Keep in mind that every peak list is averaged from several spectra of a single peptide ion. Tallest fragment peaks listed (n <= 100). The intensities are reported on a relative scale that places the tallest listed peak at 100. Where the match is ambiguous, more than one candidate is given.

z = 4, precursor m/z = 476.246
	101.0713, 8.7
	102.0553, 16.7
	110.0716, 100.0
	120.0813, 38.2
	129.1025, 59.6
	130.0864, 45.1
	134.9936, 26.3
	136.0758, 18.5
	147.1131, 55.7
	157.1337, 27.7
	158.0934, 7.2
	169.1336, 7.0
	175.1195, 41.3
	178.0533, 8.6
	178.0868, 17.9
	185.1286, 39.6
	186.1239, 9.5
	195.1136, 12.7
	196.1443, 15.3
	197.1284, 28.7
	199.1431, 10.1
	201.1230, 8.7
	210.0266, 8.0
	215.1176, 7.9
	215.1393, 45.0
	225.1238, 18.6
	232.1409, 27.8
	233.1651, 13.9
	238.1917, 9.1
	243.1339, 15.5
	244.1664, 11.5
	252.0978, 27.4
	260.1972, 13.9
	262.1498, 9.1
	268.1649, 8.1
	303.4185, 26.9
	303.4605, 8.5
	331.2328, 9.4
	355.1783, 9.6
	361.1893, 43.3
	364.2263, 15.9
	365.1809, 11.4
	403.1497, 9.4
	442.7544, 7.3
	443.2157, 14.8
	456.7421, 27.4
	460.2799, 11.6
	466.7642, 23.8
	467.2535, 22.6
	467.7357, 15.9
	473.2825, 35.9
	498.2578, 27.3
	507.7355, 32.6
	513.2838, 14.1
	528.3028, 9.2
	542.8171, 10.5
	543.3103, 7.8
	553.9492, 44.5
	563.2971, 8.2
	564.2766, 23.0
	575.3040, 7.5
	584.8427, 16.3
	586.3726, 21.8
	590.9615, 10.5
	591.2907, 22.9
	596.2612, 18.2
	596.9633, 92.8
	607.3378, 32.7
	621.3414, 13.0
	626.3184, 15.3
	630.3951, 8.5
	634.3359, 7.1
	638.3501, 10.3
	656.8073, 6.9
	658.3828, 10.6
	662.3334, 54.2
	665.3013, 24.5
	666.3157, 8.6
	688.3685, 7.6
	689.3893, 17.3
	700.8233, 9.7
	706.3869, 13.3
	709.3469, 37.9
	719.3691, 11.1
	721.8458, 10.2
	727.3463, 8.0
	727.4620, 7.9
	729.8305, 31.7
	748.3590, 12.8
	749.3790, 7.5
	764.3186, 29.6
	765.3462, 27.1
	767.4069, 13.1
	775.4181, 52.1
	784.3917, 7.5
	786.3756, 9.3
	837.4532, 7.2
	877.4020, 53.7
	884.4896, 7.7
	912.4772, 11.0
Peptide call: LEERGYEIHISDEALK (99%)
Modifications: none | Matched intensity: 40% | Cleavages seen: 12 of 15 | Organism: Escherichia coli | Stretches of unproven order: E3-Y6
Fragment ions: 147.1131 [y1] | 260.1972 [y2] | 331.2328 [y3] | 460.2799 [y4] | 575.3040 [y5] | 662.3334 [y6] | 775.4181 [y7] | 912.4772 [y8] | 456.7421 [y8^2] | 513.2838 [y9^2] | 553.9492 [y14^3] | 596.9633 [y15^3] | 243.1339 [b2] | 748.3590 [b6] | 877.4020 [b7] | 564.2766 [b9^2] | 721.8458 [b12^2] | 786.3756 [b13^2] | 129.1025 [y1-H2O] | 130.0864 [y1-NH3] | 225.1238 [b2-H2O] | 215.1393 [a2] | 403.1497 [int SDEA] | 102.0553 [E immonium] | 110.0716 [H immonium] | 136.0758 [Y immonium]

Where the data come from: Organism(s): Escherichia coli. MS/MS fragmentation: HCD.